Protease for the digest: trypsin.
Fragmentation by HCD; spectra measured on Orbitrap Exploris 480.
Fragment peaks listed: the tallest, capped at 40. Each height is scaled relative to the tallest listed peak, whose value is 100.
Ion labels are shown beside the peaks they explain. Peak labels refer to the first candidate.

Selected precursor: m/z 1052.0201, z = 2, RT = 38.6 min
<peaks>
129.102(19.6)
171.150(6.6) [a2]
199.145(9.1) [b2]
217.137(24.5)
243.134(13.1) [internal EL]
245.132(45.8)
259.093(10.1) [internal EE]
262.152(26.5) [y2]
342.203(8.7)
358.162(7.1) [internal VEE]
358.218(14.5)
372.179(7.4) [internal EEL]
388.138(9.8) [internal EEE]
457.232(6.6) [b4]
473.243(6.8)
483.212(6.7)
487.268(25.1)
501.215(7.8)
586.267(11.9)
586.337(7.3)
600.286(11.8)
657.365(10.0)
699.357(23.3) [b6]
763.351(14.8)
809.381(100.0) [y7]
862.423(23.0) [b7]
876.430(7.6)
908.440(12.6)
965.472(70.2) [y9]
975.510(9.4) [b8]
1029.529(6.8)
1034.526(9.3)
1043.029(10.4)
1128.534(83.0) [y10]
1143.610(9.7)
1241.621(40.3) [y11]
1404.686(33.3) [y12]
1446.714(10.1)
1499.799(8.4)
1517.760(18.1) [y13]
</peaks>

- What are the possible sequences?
  VVEEELYIYGVPTSFDSR
Certainty: near certain, 99%
Not ruled out: none

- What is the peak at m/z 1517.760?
  m/z 1517.760 represents y13, namely the last 13 residues (LYIYGVPTSFDSR), charge 1+.

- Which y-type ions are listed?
  y2, y7, y9, y10, y11, y12 and y13.

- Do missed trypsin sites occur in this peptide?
  Zero missed sites.